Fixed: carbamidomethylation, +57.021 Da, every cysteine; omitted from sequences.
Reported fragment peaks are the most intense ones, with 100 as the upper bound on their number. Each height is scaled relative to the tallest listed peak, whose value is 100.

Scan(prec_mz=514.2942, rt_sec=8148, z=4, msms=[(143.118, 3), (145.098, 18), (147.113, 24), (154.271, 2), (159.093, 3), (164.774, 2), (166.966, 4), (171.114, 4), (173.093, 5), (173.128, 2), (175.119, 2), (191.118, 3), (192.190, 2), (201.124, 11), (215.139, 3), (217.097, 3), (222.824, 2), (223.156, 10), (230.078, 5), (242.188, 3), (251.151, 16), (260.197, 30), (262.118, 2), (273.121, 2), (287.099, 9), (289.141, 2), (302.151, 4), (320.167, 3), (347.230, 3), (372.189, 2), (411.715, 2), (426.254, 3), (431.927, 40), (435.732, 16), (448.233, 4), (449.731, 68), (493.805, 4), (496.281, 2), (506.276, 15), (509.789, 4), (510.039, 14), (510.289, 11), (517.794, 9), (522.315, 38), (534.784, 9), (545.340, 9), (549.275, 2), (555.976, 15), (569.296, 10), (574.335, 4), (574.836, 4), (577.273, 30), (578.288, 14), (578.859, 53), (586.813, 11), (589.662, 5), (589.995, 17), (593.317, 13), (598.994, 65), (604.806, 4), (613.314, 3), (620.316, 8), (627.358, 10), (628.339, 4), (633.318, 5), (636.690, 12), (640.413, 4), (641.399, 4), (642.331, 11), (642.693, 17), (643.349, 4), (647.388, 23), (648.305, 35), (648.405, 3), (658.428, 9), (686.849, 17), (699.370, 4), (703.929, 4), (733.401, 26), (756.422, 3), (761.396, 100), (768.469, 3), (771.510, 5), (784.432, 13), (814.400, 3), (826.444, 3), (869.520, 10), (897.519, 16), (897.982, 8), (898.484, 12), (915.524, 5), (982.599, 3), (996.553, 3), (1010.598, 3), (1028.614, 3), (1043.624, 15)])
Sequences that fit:
* RYQEALHLGSQLLRELK | 0.99
Mods: none
Precursor error: +2.2 ppm
Bonds covered: 13 of 16
Protein match: 26S proteasome non-ATPase regulatory subunit 11 (Psmd11, Q8BG32)
Location: 142-158
Order not shown by the fragments: R1-Q3, S10-Q11
Matched peaks: int. LG-CO = 143.118; y1 = 147.113; int. LG = 171.114; int. LH-CO = 223.156; y2-H2O = 242.188; int. LH = 251.151; y2 = 260.197; int. GSQ = 273.121; b4 2+ = 289.141; y11 3+ = 431.927; b3 = 448.233; b7 2+ = 449.731; y8 2+ = 493.805; b8 2+ = 506.276; precursor-H2O 4+ = 509.789; precursor-NH3 4+ = 510.039; precursor-NH3 4+ 13C = 510.289; y9 2+ = 522.315; b9 2+ = 534.784; y4 = 545.340; a4 = 549.275; b14 3+ = 555.976; b10-H2O 2+ = 569.296; b4 = 577.273; y10 2+ = 578.859; b15 3+ = 598.994; a5 = 620.316; b11-H2O 2+ = 633.318; b16 3+ = 636.690; y5-H2O = 640.413; y5-NH3 = 641.399; b11 2+ = 642.331; y11 2+ = 647.388; b5 = 648.305; y5 = 658.428; y12 2+ = 703.929; a6 = 733.401; b6 = 761.396; y6 = 771.510; b15 2+ = 897.982; b15 2+ 13C = 898.484; y9 = 1043.624

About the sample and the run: Organism: Mus musculus. Recorded for this sample: material: primary hepatocytes; genotype: liver-specific Cluh knockout. Digestion enzyme: trypsin. Instrument = Q Exactive; fragmentation = HCD.